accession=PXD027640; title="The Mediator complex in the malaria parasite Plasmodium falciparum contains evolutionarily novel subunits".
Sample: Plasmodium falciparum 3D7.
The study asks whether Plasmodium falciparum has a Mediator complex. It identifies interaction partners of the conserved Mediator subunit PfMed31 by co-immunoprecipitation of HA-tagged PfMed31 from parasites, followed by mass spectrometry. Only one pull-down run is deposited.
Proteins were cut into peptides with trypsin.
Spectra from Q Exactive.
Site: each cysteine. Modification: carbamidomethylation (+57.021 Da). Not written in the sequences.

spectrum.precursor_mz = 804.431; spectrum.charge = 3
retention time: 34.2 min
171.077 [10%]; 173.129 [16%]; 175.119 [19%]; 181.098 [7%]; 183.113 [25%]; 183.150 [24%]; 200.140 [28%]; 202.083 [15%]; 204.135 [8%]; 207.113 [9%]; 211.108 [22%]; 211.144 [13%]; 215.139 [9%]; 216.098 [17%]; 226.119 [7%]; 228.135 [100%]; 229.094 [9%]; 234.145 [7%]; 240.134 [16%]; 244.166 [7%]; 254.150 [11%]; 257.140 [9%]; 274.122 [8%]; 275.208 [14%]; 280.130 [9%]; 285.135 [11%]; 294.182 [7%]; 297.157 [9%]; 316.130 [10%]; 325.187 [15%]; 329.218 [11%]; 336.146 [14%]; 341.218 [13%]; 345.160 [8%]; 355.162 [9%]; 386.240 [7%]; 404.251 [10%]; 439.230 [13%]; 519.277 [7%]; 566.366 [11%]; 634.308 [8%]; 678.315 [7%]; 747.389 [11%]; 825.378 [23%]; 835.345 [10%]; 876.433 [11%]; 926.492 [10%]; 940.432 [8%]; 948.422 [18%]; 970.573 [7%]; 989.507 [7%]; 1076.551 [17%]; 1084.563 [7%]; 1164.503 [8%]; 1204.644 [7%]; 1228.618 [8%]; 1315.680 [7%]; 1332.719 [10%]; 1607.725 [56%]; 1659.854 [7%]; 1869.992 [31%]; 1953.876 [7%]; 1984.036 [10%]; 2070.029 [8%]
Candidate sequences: {"LNISNPLNNVQKSIEIDDEKK": "very high, 99%"}
PTMs: none; Chemical formula: C103H175N29O37; Explained intensity: 41%; Cleavages seen: 13 of 20; Organism: Plasmodium falciparum; Neutral mass: 2410.271 Da; Order not shown by the fragments: L1-N2, P6-L7, N8-Q11, S13-I14
Ion assignments: y2 (275.208), y3 (404.251), y4 (519.277), y5 (634.308), y6 (747.389), y7 (876.433), y9 (1076.551), y10 (1204.644), y14 (1659.854), y16 (1869.992), y17 (1984.036), b2 (228.135), b3 (341.218), y3-18 (386.240), y11-17 (1315.680), y16-18(2+) (926.492), b2-17 (211.108), a2 (200.140), internal NPL (325.187), internal KSI (329.218), internal NPLN (439.230)